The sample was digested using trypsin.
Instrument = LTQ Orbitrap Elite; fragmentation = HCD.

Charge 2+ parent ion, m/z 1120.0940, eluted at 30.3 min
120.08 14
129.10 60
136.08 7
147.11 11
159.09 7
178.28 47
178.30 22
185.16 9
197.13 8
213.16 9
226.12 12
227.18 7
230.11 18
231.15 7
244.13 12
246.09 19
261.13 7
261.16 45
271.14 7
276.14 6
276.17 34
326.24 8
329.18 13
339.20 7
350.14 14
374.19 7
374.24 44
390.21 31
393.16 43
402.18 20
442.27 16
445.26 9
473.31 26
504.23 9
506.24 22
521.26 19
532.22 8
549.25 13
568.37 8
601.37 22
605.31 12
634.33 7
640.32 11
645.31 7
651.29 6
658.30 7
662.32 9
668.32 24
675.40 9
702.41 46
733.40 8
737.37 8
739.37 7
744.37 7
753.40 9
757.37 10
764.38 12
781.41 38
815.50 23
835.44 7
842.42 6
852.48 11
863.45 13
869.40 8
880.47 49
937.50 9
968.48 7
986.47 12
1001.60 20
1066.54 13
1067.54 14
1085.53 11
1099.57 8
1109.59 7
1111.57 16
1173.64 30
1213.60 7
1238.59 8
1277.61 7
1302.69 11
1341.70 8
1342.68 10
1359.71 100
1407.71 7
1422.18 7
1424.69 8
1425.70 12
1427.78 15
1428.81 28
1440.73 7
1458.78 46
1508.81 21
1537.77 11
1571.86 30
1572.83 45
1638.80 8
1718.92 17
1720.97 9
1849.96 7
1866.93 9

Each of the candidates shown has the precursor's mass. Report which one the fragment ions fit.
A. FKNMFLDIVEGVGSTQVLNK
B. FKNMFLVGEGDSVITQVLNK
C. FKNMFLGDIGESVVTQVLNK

Option: B; peptide: FKNMFLVGEGDSVITQVLNK. Matched b and y fragment ions: 17 for A, 27 for B and 19 for C.

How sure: confident
Labelled peaks: imm F at 120.08, y1-H2O at 129.10, y1 at 147.11, internal LV-CO at 185.16, internal LV at 213.16, internal TQ at 230.11, y2-NH3 at 244.13, internal NM at 246.09, y2 at 261.16, b2 at 276.17, internal TQV at 329.18, internal KNM at 374.19, y3 at 374.24, b3 at 390.21, internal NMF at 393.16, internal VITQ at 442.27, y4 at 473.31, b4-NH3 at 504.23, internal NMFL at 506.24, b4 at 521.26, y5 at 601.37, a5 at 640.32, b5-NH3 at 651.29, b5 at 668.32, y6 at 702.41, b6-NH3 at 764.38, b6 at 781.41, y7 at 815.50, a7 at 852.48, b7-NH3 at 863.45, b7 at 880.47, b8 at 937.50, y9 at 1001.60, b9 at 1066.54, b9 M+1 at 1067.54, parent-NH3 2+ at 1111.57, y11 at 1173.64, b11 at 1238.59, y12 at 1302.69, y13-H2O at 1341.70, y13-NH3 at 1342.68, y13 at 1359.71, b13 at 1424.69, b13 M+1 at 1425.70, y14 at 1458.78, b14 at 1537.77, y15 at 1571.86, b15 at 1638.80, y16 at 1718.92, y17 at 1849.96